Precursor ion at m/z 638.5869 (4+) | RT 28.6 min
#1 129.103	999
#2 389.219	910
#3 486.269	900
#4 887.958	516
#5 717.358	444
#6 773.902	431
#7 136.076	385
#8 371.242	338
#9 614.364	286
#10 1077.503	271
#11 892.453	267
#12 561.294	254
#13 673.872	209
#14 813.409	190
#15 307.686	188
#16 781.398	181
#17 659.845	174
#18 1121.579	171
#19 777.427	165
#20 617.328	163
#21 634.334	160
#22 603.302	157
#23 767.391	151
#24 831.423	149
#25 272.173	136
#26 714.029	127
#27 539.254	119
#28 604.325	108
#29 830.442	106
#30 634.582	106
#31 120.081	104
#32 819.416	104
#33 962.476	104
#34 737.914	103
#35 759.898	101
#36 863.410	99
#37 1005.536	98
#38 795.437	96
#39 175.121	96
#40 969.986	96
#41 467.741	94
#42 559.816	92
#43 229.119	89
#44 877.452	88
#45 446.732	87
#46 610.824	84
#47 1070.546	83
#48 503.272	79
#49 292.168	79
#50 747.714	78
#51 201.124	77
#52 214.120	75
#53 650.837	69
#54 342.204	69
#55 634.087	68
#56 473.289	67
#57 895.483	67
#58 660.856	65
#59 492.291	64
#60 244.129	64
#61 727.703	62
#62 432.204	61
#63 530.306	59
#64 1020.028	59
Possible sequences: no confident match
Precursor neutral mass: 2550.318 Da

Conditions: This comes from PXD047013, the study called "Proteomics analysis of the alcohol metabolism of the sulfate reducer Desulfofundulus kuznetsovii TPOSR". Biological source: Desulfofundulus sp. TPOSR. Experimental condition: strain: TPOSR (DSM 110707); genome: GCF_011393055.1; material: cells; treatment: lactate (20 mM) as electron donor; time: mid-exponential phase. Protein cleavage by trypsin. Mass spectrometer Orbitrap Exploris 480, fragmentation HCD.